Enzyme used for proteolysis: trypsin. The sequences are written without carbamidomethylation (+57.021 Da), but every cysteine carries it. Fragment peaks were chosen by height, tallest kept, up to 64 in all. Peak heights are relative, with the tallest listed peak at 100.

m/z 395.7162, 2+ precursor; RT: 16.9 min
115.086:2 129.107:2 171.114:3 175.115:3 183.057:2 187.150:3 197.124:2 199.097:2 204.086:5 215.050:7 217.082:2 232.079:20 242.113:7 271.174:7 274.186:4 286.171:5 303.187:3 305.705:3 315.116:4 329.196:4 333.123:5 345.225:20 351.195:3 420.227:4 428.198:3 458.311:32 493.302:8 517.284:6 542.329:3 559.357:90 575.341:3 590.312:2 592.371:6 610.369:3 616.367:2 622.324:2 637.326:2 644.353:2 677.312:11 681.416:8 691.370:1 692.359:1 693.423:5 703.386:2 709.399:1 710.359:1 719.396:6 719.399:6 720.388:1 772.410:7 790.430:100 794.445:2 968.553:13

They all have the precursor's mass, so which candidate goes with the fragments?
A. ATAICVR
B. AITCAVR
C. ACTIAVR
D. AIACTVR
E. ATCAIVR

It is C, ACTIAVR. b and y ion matches: 2 for A, 4 for B, 7 for C, 2 for D and 4 for E.

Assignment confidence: confident, 99%
Annotated peaks: 274.186 is y2; 345.225 is y3; 458.311 is y4; 559.357 is y5; 719.396 is y6; 232.079 is b2; 333.123 is b3; 542.329 is y5-NH3; 271.174 is y5-H2O(2+); 351.195 is y6-H2O(2+); 315.116 is b3-H2O; 428.198 is b4-H2O; 790.430 is prec; 171.114 is internal AV